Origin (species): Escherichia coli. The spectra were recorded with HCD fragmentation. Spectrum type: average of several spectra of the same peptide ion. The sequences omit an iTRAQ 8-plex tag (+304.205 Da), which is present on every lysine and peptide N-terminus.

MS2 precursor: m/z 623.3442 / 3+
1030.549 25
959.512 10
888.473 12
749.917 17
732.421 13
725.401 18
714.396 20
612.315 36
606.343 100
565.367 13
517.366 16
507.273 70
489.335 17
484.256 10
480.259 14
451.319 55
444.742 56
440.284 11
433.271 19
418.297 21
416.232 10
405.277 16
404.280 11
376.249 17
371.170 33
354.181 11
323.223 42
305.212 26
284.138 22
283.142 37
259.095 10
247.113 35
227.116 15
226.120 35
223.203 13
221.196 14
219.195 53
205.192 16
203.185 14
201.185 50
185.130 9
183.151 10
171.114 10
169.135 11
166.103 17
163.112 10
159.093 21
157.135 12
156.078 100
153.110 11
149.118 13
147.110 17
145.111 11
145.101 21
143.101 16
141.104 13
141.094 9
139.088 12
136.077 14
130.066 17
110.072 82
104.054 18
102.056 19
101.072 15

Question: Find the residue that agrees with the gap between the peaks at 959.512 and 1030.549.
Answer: Gap: 71.037 | Match: alanine (A) | Residue mass: 71.037

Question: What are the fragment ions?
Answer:
- y1, 156.08
- y2, 227.12
- y3, 284.14
- y4, 371.17
- y5, 484.26
- y7, 612.32
- y8, 725.40
- b2, 507.27
- b3, 606.34
- b6, 888.47
- b7, 959.51
- b8, 1030.55
- int. PQG, 283.14
- int. PQGA, 354.18
- imm(Q), 101.07
- imm(H), 110.07
- tag ion, 305.21

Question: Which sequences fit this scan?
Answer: SDVPQGAAILGAISGAH
P(correct): 99%
Close rivals: none